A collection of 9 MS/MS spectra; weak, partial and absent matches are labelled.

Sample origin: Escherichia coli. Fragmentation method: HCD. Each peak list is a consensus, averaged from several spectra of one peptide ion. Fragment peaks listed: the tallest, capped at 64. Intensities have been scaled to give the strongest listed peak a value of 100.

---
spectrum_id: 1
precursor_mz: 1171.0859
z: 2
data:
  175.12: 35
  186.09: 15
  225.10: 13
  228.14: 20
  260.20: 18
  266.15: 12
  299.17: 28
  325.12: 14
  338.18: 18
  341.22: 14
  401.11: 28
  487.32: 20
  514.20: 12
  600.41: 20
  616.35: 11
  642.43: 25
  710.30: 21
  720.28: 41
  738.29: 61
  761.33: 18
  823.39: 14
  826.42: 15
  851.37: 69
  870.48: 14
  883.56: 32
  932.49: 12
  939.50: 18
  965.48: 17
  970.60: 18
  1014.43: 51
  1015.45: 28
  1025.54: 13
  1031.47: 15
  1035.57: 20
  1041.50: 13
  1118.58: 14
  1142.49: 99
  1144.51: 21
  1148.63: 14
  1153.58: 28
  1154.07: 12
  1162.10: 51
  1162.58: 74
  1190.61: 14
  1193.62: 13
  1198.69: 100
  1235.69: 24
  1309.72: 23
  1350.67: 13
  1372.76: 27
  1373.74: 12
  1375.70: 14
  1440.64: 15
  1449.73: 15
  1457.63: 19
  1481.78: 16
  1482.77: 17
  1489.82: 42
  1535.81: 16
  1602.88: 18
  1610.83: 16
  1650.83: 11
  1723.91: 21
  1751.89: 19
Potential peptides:
* QFNSITDYHSLMFDLGIIAR (confidence 0.90)
Modified residues: none
Monoisotopic mass: 2340.1573 Da
Labelled peaks:
y1	175.12
int HSL	338.18
y6	642.43
y9	1035.57
p-H2O²⁺	1162.10
p-NH3²⁺	1162.58
y11	1235.69
y12	1372.76
y13	1535.81
y14	1650.83
y15	1751.89

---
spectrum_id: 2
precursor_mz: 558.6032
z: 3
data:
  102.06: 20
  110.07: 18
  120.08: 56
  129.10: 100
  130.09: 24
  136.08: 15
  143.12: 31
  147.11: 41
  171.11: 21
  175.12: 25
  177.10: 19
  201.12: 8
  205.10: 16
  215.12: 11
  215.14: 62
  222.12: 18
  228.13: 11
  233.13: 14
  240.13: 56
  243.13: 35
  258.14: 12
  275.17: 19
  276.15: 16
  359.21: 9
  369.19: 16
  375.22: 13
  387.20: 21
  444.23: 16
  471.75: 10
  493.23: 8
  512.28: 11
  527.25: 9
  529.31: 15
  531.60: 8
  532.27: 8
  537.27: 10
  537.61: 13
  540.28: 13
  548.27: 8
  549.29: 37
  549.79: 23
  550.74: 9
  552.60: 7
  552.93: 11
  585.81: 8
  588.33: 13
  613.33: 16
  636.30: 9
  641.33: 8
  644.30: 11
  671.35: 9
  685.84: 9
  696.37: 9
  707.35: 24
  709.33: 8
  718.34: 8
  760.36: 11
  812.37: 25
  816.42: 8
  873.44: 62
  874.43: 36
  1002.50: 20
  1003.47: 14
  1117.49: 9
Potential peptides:
* Q[Gln->pyro-Glu]KFGINENM[Oxidation]THVEK (confidence 0.99)
Modified residues: cyclisation to pyroglutamate on Q1 and oxidation on M9
Monoisotopic mass: 1672.7879 Da
Labelled peaks:
imm. E	102.06
imm. H	110.07
imm. F	120.08
y1-H2O	129.10
y1-NH3	130.09
y1	147.11
b2-H2O	222.12
b2	240.13
y2-H2O	258.14
y2	276.15
a3	359.21
b3-H2O	369.19
y3	375.22
b3	387.20
b4	444.23
y8-H2O²⁺	493.23
y4	512.28
p-CH4SO³⁺	537.27
p-CH4SO³⁺ isotope	537.61
b5-NH3	540.28
y9-NH3²⁺	550.74
p-H2O³⁺	552.60
p-NH3³⁺	552.93
y5	613.33
y11²⁺	644.30
b6	671.35
y6-CH4SO	696.37
y12-NH3²⁺	709.33
y6	760.36
y9	1117.49

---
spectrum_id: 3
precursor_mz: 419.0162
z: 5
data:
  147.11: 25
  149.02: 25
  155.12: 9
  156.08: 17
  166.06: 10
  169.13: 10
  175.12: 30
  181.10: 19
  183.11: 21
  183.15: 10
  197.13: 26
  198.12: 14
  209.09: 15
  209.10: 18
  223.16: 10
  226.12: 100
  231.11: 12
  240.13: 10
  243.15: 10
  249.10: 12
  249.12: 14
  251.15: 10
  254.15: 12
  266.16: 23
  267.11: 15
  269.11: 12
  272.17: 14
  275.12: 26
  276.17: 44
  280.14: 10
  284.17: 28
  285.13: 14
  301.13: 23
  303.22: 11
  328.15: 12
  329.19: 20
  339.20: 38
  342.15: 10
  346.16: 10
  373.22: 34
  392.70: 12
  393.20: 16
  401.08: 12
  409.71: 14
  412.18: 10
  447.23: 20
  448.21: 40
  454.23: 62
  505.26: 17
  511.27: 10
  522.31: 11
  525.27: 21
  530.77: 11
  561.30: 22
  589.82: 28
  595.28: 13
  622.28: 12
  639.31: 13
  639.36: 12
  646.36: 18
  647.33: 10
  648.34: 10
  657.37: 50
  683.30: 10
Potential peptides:
* PQIDANLAAHHHEPLYHK (confidence 0.99)
Modified residues: none
Monoisotopic mass: 2090.0446 Da
Labelled peaks:
y1	147.11
a2	198.12
b2-NH3	209.09
b2	226.12
y2-H2O	266.16
int AAH	280.14
y2	284.17
y5²⁺	329.19
b3	339.20
int AHH	346.16
int HHH	412.18
y3	447.23
b4	454.23
int PLYH	511.27
b5	525.27
y8²⁺	530.77
b6-NH3	622.28
b6	639.31
y5	657.37

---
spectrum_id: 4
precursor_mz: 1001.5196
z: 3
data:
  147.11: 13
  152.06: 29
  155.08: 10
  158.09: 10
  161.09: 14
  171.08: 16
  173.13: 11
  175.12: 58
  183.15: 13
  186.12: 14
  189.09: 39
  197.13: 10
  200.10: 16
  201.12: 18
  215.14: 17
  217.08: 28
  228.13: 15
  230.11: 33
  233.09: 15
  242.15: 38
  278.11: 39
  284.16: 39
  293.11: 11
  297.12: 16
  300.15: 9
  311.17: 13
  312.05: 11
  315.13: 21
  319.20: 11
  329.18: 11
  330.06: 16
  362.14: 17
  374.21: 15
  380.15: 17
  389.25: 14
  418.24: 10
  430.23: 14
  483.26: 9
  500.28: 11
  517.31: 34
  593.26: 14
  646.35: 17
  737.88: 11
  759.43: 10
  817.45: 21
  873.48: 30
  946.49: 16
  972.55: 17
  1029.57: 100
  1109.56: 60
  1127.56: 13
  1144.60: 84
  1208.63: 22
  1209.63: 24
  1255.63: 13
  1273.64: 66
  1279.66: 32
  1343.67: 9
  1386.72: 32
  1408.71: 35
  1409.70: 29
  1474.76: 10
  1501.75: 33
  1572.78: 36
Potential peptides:
* PIGNLGNNVN[Deamidated]GNHLIPPAPPLPSQTDGAAR (confidence 0.35)
* PIGNLGN[Deamidated]NVNGNHLIPPAPPLPSQTDGAAR (confidence 0.10)
* PIGNLGNN[Deamidated]VNGNHLIPPAPPLPSQTDGAAR (confidence 0.05)
* PIGNLGNNVNGN[Deamidated]HLIPPAPPLPSQTDGAAR (confidence 0.05)
Labelled peaks (best match):
y1-NH3	158.09
y1	175.12
a2	183.15
y4	374.21
y15²⁺	737.88
y12	1209.63
b27²⁺	1343.67
y15	1474.76

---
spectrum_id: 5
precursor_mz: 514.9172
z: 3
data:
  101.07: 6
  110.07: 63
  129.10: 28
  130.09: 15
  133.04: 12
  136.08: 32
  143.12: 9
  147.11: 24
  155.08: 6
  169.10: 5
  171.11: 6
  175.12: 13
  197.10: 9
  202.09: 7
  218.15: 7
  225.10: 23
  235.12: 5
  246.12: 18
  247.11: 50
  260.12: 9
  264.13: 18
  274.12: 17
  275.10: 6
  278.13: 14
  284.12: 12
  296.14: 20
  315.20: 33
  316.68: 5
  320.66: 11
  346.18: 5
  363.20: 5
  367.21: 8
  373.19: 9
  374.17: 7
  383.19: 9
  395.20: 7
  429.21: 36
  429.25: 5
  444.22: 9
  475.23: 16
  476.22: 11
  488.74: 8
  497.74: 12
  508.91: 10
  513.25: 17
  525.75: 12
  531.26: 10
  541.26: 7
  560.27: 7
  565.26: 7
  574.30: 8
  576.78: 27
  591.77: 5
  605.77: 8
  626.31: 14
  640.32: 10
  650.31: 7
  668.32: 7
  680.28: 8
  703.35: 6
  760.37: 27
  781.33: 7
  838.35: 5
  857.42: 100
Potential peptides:
* QYVASHPGEVC[Carbamidomethyl]PAK (confidence 0.99)
Modified residues: carbamidomethylation on C11
Monoisotopic mass: 1541.7297 Da
Labelled peaks:
a1	101.07
imm. H	110.07
y1-H2O	129.10
y1-NH3	130.09
imm. C(cam)	133.04
imm. Y	136.08
int VA-CO	143.12
y1	147.11
int PG	155.08
int PA	169.10
int VA	171.11
int SH-CO	197.10
y2	218.15
int SH	225.10
int HP	235.12
a2	264.13
b2-H2O	274.12
b2-NH3	275.10
int ASH-H2O	278.13
int PGE	284.12
int ASH	296.14
y3	315.20
a3	363.20
b3-H2O	373.19
b3-NH3	374.17
int PGEV	383.19
int VASH	395.20
y8²⁺	429.21
b4-H2O	444.22
y4	475.23
b9-H2O²⁺	476.22
y9-H2O²⁺	488.74
y9²⁺	497.74
p-H2O³⁺	508.91
b10-H2O²⁺	525.75
b5-H2O	531.26
y10²⁺	541.26
y5	574.30
y11²⁺	576.78
b11-H2O²⁺	605.77
y12²⁺	626.31
b6-H2O	668.32
y6	703.35
y7	760.37
y8	857.42

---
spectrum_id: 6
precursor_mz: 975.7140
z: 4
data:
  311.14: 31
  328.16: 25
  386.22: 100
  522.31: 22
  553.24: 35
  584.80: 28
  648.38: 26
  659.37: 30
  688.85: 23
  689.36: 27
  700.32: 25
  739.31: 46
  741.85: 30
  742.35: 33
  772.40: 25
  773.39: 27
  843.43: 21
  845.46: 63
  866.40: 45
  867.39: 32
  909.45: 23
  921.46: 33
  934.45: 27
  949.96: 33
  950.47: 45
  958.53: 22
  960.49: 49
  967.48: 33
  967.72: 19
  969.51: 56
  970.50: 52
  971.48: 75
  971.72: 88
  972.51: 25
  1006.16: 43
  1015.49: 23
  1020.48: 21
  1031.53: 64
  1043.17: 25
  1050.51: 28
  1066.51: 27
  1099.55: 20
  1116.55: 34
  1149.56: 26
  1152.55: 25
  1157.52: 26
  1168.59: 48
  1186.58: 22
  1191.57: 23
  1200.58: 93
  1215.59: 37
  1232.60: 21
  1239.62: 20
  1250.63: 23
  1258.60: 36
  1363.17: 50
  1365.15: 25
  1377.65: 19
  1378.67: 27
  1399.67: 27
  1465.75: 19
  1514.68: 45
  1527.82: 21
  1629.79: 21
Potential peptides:
* QQAQNWQPGHPLDPATTMGTLIDC[Carbamidomethyl]AHADSVHSFIR (confidence 0.99)
Modified residues: carbamidomethylation on C24
Monoisotopic mass: 3898.8268 Da
Labelled peaks:
b3-NH3	311.14
b3	328.16
y4	522.31
b5-NH3	553.24
y10²⁺	584.80
y5	659.37
y12²⁺	700.32
b6-NH3	739.31
b13-H2O²⁺	741.85
b13-NH3²⁺	742.35
y7	845.46
b7-H2O	866.40
b7-NH3	867.39
y16²⁺	921.46
y17²⁺	949.96
y17²⁺ isotope	950.47
y8	960.49
p-NH3⁴⁺	971.48
p-NH3⁴⁺ isotope	971.72
y28³⁺	1006.16
y18²⁺	1015.49
b9-H2O	1020.48
y9	1031.53
y20²⁺	1116.55
b10-H2O	1157.52
y10	1168.59
y32³⁺	1191.57
y22²⁺	1200.58
y11	1239.62
y25²⁺	1363.17
y12	1399.67
y13	1514.68

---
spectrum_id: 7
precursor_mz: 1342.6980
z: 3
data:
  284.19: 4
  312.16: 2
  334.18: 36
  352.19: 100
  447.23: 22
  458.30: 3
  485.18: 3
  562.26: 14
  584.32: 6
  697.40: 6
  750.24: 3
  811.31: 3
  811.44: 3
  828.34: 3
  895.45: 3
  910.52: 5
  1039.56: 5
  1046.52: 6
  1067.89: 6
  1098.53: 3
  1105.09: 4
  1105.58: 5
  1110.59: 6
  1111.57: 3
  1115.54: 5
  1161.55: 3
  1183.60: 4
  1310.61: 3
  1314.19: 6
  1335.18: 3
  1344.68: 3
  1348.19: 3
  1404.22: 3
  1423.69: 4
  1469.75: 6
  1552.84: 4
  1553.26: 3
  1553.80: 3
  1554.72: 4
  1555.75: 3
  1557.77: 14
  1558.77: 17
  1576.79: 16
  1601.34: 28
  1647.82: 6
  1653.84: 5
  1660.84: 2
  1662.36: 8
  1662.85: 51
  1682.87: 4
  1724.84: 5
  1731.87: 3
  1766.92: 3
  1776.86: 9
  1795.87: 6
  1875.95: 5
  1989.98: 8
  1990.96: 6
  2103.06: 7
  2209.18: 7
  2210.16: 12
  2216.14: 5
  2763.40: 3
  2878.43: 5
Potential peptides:
* QLAYPINKLHKAHYVLM[Oxidation]NVEAPQEVIDELETTFR (confidence 0.60)
Labelled peaks:
y7	895.45
b8-H2O	910.52
y13-H2O	1558.77
y13	1576.79
y14	1647.82
y28-NH3²⁺	1662.36
y30-H2O²⁺	1766.92
y15	1776.86
y16	1875.95
y17	1989.98
y17 isotope	1990.96

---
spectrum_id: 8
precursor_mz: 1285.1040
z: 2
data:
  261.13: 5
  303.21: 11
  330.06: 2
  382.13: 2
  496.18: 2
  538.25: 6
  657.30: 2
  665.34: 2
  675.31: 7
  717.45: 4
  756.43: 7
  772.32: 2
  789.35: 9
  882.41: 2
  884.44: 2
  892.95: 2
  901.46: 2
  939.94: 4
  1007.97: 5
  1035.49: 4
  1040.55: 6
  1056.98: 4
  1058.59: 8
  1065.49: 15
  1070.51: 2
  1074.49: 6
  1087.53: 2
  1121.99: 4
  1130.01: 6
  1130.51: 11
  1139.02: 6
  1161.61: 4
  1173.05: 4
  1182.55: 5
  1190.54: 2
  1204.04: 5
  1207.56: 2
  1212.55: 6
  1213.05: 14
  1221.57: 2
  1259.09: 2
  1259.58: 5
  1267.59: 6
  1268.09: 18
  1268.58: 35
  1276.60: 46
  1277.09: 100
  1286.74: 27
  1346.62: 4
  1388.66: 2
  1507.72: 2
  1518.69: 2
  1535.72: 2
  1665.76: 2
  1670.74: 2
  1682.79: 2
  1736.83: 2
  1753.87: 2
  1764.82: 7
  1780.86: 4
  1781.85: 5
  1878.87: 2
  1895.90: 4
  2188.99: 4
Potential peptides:
* QPRPGEVHGEHYFFVNHDEFK (confidence 0.90)
Modified residues: none
Monoisotopic mass: 2568.1935 Da
Labelled peaks:
int HDE	382.13
int NHDE	496.18
y4	538.25
y5-H2O	657.30
b6	665.34
y5	675.31
y6-NH3	772.32
y6	789.35
b15-NH3²⁺	882.41
b8-NH3	884.44
b8	901.46
b17-NH3²⁺	1007.97
y8	1035.49
b18-NH3²⁺	1065.49
b10-NH3	1070.51
b10	1087.53
b19-NH3²⁺	1130.01
b19-NH3²⁺ isotope	1130.51
y9	1182.55
b11-NH3	1207.56
y20-NH3²⁺	1212.55
y20-NH3²⁺ isotope	1213.05
p-NH3²⁺	1276.60
p-NH3²⁺ isotope	1277.09
b15	1780.86
b15 isotope	1781.85

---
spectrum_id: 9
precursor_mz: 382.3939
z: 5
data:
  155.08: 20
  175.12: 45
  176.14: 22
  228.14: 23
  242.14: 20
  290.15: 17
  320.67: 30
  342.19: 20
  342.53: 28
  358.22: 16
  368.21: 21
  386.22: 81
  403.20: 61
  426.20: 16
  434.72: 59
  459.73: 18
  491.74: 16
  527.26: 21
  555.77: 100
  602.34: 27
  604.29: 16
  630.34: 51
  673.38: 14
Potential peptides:
* RAGTPFAPGANPMHGRDR (confidence 0.99)
Modified residues: none
Monoisotopic mass: 1906.9333 Da
Labelled peaks:
int PG	155.08
y1	175.12
b5²⁺	242.14
y2	290.15
y5²⁺	320.67
a4	358.22
b4-H2O	368.21
b4	386.22
y11³⁺	403.20
y7-NH3²⁺	426.20
y7²⁺	434.72
y8²⁺	491.74
y9²⁺	527.26
y10²⁺	555.77
a6	602.34
y11²⁺	604.29
b6	630.34